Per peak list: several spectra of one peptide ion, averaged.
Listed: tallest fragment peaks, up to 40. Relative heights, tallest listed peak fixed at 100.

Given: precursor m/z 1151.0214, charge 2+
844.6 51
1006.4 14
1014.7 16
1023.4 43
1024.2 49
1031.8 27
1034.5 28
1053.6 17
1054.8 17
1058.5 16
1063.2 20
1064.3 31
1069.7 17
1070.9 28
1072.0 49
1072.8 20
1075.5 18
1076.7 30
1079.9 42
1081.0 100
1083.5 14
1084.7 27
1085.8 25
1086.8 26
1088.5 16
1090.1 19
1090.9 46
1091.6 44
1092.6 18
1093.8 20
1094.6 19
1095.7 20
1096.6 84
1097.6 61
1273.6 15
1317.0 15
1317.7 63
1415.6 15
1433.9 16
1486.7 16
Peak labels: 1317.7 = b11-98 | 1034.5 = b8 | 1415.6 = b11 | 1083.5 = y9-17 | 1006.4 = a8
Call: [+42.0106]-MNENLENFS[+79.9663]TIDLLNELK[+42.0106] - tentative, 45%; alternatively [+42.0106]-MNENLENFST[+79.9663]IDLLNELK[+42.0106] - speculative, 15%; alternatively anything else - tentative, 40%
The fragments leave the site open.

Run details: Species of origin: Plasmodium falciparum. Spectra were acquired by CID fragmentation. MS2 resolution: low (0.5 m/z tolerance).